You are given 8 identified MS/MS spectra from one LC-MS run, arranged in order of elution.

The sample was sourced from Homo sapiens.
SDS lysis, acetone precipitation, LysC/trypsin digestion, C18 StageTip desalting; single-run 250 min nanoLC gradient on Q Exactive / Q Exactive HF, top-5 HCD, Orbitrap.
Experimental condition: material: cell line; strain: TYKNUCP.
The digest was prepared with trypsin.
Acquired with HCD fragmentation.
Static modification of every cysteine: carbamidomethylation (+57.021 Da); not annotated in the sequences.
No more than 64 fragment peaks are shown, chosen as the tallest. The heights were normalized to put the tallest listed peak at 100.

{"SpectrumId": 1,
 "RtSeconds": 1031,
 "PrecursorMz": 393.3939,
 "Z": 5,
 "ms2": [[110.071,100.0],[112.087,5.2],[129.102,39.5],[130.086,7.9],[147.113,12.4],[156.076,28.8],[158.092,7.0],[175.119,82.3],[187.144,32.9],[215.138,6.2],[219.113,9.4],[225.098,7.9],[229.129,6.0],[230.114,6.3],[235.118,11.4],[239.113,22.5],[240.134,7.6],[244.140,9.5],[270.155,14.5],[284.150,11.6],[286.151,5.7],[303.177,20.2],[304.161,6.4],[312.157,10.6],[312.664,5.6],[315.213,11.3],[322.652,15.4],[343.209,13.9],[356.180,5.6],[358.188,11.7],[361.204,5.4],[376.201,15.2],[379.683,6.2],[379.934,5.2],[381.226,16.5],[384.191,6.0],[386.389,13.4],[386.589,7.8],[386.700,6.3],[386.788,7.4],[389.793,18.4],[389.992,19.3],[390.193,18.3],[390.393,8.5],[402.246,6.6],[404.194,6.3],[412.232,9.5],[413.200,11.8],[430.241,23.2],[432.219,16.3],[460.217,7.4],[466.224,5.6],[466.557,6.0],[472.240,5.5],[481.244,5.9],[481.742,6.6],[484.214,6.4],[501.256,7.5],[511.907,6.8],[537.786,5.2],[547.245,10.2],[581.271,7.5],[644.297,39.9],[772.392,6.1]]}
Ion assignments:
175.119	y1
303.177	y2
432.219	y3
547.245	y4
644.297	y5
322.652	y5^2
772.392	y6
386.700	y6^2
501.256	y8^2
466.224	y12^3
511.907	y13^3
244.140	b2
343.209	b3
430.241	b4
284.150	b5^2
312.664	b6^2
356.180	b7^2
413.200	b8^2
158.092	y1-17
286.151	y2-17
412.232	b4-18
404.194	b8-18^2
315.213	a3
402.246	a4
389.793	parent-18^5
389.992	parent-17^5
225.098	internal SH
230.114	internal TQ
239.113	internal HT
110.071	Imm-H
112.087	Imm-R-17
390.193	parent-17^5+i
390.393	parent-17^5+2i
466.557	y12^3+i
First choice: RSVSHGSNHTQKPDEQR - 0.99
Backbone bonds with an ion: 14 of 16
Species: Homo sapiens

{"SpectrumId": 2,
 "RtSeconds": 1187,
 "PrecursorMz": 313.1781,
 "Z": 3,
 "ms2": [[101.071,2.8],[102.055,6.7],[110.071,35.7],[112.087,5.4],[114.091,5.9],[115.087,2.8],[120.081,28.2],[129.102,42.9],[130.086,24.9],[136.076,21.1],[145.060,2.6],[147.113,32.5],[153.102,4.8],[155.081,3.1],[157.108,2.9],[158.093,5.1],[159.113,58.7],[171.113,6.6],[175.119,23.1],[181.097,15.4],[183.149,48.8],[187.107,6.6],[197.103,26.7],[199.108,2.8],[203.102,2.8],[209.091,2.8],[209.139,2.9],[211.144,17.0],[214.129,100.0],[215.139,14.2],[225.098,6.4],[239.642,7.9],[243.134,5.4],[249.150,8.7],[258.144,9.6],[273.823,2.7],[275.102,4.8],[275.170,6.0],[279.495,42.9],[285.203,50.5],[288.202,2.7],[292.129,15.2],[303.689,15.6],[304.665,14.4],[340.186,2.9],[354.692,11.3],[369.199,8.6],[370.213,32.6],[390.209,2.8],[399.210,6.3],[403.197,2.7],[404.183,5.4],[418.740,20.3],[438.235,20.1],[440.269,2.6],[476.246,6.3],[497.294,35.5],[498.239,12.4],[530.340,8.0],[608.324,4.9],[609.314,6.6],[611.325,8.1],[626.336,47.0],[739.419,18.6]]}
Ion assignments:
147.113	y1
440.269	y3
497.294	y4
249.150	y4^2
626.336	y5
739.419	y6
370.213	y6^2
418.740	y7^2
279.495	y7^3
199.108	b2
129.102	y1-18
130.086	y1-17
285.203	y2-18
608.324	y5-18
609.314	y5-17
304.665	y5-18^2
181.097	b2-18
171.113	a2
340.186	internal PLE
102.055	Imm-E
110.071	Imm-H
112.087	Imm-R-17
First choice: TPLEGHRK - 0.99
Backbone bonds with an ion: 6 of 7
Species: Homo sapiens

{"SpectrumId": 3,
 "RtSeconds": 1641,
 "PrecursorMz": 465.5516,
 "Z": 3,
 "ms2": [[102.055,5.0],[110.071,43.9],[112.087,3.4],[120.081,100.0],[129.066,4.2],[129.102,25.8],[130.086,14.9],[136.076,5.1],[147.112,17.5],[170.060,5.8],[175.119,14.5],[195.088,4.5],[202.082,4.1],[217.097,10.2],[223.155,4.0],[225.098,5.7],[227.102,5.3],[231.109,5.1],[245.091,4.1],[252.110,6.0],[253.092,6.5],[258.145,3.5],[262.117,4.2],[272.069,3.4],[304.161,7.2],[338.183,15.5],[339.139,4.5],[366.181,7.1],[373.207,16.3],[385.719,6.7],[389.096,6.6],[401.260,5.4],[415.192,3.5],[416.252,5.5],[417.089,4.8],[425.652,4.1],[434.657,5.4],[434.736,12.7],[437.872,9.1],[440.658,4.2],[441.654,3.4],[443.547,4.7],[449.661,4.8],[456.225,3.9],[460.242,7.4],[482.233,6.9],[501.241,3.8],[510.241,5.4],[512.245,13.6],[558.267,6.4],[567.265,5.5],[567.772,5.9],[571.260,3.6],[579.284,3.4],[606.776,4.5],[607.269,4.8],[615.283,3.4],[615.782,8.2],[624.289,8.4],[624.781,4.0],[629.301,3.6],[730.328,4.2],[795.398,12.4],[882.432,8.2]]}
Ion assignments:
147.112	y1
373.207	y3
460.242	y4
795.398	y7
882.432	y8
510.241	y9^2
567.265	y11^2
624.289	y12^2
262.117	b2
624.781	b12^2
129.102	y1-18
130.086	y1-17
258.145	y2-18
579.284	y5-18
501.241	y9-18^2
558.267	y11-18^2
615.283	y12-18^2
615.782	y12-17^2
245.091	b2-17
195.088	internal GH
225.098	internal HS
227.102	internal PE
252.110	internal GGH
339.139	internal GGHS
102.055	Imm-E
110.071	Imm-H
120.081	Imm-F
567.772	y11^2+i
First choice: FNGGHSPTHSPEK - 0.99
Backbone bonds with an ion: 8 of 12
Species: Homo sapiens

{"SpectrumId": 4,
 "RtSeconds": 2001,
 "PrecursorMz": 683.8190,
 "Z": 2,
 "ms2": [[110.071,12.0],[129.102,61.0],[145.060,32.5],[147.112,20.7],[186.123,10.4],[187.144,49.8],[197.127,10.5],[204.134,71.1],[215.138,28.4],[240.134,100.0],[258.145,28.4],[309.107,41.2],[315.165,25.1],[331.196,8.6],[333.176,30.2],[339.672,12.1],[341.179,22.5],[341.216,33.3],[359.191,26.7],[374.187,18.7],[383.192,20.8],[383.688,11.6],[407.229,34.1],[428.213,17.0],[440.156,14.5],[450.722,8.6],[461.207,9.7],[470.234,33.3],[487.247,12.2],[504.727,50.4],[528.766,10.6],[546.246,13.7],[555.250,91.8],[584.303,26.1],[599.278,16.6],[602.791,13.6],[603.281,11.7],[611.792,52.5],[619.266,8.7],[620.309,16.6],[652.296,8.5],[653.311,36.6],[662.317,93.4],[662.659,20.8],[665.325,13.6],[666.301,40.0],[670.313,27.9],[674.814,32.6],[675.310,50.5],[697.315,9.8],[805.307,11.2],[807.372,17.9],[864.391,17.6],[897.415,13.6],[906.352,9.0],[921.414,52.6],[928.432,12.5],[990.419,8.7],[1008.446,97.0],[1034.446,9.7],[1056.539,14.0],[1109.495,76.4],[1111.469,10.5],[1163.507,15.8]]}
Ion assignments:
147.112	y1
204.134	y2
333.176	y3
470.234	y4
599.278	y5
670.313	y6
807.372	y7
864.391	y8
921.414	y9
461.207	y9^2
1008.446	y10
504.727	y10^2
1109.495	y11
555.250	y11^2
611.792	y12^2
145.060	b1
258.145	b2
359.191	b3
1163.507	b11
129.102	y1-18
186.123	y2-18
315.165	y3-18
546.246	y11-18^2
602.791	y12-18^2
603.281	y12-17^2
240.134	b2-18
341.179	b3-18
428.213	b4-18
331.196	a3
674.814	parent-18^2
675.310	parent-17^2
187.144	internal LT-28
197.127	internal LT-18
215.138	internal LT
110.071	Imm-H
First choice: (+43.01)-TLTSGGHAEHEGK - 0.99
Backbone bonds with an ion: 12 of 12
Species: Homo sapiens

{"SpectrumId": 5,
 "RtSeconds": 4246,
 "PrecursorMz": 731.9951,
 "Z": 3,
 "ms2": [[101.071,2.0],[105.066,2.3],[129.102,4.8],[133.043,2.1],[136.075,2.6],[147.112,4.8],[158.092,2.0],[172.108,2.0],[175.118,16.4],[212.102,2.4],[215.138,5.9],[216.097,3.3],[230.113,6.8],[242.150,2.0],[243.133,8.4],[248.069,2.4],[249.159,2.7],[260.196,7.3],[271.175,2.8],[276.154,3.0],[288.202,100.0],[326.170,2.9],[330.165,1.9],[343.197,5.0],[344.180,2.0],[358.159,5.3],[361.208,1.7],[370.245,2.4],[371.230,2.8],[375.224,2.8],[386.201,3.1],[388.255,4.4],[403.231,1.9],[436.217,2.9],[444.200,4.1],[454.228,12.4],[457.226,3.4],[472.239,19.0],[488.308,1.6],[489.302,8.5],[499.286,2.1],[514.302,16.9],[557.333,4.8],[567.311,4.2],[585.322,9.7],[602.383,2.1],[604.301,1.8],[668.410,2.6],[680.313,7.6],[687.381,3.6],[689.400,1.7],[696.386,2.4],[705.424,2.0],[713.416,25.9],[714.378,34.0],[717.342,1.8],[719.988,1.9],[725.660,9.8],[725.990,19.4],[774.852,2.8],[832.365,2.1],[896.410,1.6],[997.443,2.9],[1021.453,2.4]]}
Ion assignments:
175.118	y1
604.301	y5
717.342	y12^2
774.852	y13^2
832.365	y14^2
896.410	y15^2
997.443	y17^2
158.092	y1-17
101.071	a1
172.108	a2
725.660	parent-18^3
725.990	parent-17^3
First choice: QASDKDDRPFQGEDVENSR as its M+1 isotope - 0.90
Backbone bonds with an ion: 7 of 18
Species: Homo sapiens

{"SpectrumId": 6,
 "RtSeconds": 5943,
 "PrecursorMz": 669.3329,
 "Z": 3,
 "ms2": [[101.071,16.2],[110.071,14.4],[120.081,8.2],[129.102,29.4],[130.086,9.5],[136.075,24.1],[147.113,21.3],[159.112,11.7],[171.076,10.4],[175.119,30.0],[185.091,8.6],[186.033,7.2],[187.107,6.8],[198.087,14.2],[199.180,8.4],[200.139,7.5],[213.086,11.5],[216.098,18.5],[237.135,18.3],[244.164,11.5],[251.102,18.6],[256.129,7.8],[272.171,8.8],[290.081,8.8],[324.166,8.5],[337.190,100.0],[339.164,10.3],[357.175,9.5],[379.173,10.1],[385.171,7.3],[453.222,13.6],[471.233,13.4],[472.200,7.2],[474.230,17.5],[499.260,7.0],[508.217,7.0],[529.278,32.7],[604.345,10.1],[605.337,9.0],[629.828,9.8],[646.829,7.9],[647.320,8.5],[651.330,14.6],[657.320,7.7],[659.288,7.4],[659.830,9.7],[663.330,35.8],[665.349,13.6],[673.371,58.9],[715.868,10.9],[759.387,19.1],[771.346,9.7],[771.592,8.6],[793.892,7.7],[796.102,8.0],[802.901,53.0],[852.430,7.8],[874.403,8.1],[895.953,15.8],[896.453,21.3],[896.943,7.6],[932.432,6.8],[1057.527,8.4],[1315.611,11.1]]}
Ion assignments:
175.119	y1
673.371	y6
337.190	y6^2
629.828	y12^2
665.349	y13^2
715.868	y14^2
759.387	y15^2
802.901	y16^2
852.430	y17^2
895.953	y18^2
216.098	b2
793.892	y16-18^2
198.087	b2-18
385.171	b4-17
472.200	b5-17
1315.611	b14-18
101.071	a1
663.330	parent-18^3
159.112	internal SV-28
185.091	internal DP-28
187.107	internal SV
213.086	internal DP
499.260	internal PGSTR
896.453	y18^2+i
First choice: QSSVSSTASVNLGDPGSTRR - 0.90
Backbone bonds with an ion: 9 of 19
Species: Homo sapiens

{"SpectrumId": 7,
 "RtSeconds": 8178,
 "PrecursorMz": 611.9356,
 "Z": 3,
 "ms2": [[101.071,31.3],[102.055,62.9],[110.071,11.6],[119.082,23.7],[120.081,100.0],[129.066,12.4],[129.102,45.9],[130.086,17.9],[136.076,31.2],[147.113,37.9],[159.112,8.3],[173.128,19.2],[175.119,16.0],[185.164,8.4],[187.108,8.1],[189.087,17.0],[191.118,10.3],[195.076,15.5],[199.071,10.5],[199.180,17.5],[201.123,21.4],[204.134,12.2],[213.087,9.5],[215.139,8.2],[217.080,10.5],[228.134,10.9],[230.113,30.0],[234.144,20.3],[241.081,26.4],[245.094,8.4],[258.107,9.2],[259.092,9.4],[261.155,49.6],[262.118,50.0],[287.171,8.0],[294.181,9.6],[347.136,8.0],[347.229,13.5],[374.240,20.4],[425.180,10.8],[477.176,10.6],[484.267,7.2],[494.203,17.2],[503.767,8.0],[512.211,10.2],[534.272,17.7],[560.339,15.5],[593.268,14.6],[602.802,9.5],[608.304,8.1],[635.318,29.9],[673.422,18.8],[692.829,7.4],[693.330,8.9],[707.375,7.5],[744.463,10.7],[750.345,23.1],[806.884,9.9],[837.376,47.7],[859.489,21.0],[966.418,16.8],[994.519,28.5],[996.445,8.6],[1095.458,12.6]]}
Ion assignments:
147.113	y1
204.134	y2
261.155	y3
374.240	y4
534.272	y5
635.318	y6
750.345	y7
837.376	y8
966.418	y9
1095.458	y10
262.118	b2
425.180	b3
512.211	b4
129.102	y1-18
130.086	y1-17
187.108	y2-17
245.094	b2-17
494.203	b4-18
593.268	b5-18
189.087	internal ES-28
199.071	internal ES-18
217.080	internal ES
228.134	internal VQ
230.113	internal QE-28
241.081	internal EE-18
258.107	internal QE
259.092	internal EE
101.071	Imm-Q
102.055	Imm-E
120.081	Imm-F
136.076	Imm-Y
First choice: FNYSVQEESDTCLGGK - 0.99
Backbone bonds with an ion: 13 of 15
Species: Homo sapiens

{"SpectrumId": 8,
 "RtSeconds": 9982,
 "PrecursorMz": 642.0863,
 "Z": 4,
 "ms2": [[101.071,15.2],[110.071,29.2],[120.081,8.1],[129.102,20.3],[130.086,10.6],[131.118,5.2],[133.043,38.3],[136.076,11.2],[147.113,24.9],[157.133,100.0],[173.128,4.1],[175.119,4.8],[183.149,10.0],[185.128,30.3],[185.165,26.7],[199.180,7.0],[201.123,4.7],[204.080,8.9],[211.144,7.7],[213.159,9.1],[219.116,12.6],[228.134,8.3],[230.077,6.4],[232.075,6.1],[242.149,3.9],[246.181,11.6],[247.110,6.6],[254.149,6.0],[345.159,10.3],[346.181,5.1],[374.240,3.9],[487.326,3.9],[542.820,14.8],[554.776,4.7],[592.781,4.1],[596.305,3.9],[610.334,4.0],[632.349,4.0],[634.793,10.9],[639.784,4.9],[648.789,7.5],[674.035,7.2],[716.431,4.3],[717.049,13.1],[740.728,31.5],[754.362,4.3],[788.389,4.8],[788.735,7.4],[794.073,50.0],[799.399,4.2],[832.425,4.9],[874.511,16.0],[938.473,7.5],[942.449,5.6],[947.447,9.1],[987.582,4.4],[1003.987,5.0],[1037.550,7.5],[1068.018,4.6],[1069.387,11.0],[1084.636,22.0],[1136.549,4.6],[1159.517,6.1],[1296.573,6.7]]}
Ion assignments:
147.113	y1
246.181	y2
374.240	y3
487.326	y4
716.431	y6
987.582	y9
1084.636	y10
542.820	y10^2
674.035	y18^3
717.049	y19^3
740.728	y20^3
794.073	y21^3
185.128	b2
345.159	b3
129.102	y1-18
130.086	y1-17
157.133	a2
173.128	internal LS-28
183.149	internal PL-28
201.123	internal LS
204.080	internal CA-28
211.144	internal PL
228.134	internal QV
232.075	internal CA
242.149	internal LQ
101.071	Imm-Q
110.071	Imm-H
133.043	Imm-C(cam)
First choice: ALCAEADRLQQSHPLSATQIQVK as its M+1 isotope - 0.90
Backbone bonds with an ion: 11 of 22
Species: Homo sapiens